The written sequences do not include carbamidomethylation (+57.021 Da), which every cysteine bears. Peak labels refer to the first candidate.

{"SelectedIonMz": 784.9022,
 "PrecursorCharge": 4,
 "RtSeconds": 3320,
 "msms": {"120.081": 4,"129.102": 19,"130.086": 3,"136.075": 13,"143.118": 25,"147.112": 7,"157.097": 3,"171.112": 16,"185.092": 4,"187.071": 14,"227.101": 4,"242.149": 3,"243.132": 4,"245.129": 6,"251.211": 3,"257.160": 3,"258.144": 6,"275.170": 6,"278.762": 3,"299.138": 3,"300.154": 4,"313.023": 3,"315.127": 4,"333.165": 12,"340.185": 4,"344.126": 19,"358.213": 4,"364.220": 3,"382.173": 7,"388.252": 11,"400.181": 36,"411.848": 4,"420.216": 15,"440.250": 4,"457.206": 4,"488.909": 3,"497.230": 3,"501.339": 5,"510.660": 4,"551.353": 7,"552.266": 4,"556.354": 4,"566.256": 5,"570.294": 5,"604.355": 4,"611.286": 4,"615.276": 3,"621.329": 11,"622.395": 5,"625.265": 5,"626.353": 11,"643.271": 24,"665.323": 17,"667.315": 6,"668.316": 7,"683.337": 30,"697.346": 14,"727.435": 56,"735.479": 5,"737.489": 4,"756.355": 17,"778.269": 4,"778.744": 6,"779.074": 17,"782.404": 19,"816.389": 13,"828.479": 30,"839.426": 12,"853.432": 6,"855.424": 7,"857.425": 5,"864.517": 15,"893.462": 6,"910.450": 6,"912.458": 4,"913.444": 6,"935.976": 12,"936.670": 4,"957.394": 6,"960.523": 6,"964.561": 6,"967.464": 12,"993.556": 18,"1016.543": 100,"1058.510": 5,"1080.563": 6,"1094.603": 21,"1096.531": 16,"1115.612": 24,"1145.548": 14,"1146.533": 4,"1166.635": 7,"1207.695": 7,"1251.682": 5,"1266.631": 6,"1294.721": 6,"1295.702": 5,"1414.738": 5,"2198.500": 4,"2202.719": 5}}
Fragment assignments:
- y(1)+ +K, 147.112
- y(2)+ +Q, 275.170
- y(3)+ +I, 388.252
- y(4)+ +I, 501.339
- y(6)+ +PE, 727.435
- y(6)++, 364.220
- y(7)+ +T, 828.479
- y(9)+ +GM, 1016.543
- y(10)+ +V, 1115.612
- y(13)+ +GEL, 1414.738
- y(17)++, 935.976
- b(2)+ +AV, 171.112
- b(6)+, 570.294
- b(9)+ +PSV, 853.432
- b(12)+ +VGA, 1080.563
- b(14)+ +GE, 1266.631
- y(1)-H2O+, 129.102
- y(1)-NH3+, 130.086
- y(2)-H2O+, 257.160
- y(2)-NH3+, 258.144
- a(2)+, 143.118
- internal LGE, 300.154
- internal GAGE, 315.127
- internal PEI, 340.185
- internal PMD, 344.126
- internal PSSQ, 400.181
- internal PSVVG, 440.250
- internal PMDL, 457.206
- internal PSSQP, 497.230
- internal PMDLGE, 643.271
Rank 1: AVPSSQPSVVGAGEPMDLGELVGMTPEIIQK [0.90]
Modified residues: none | Formula: C136H226N34O46S2 | Mass error: -1.1 ppm | Bond coverage: 14 of 30 | Protein: Pre-mRNA-processing factor 19 (PRPF19, Q9UMS4) | Protein positions: 145-175 | Measured neutral mass: 3135.580 Da | Order not fixed by the main ion series: A1-V2, P3-Q6, P7-V9, V10-A12, G13-E14, P15-L18, G19-L21, G23-M24, P26-E27

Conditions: Material from Homo sapiens was analysed. Fragmented using HCD.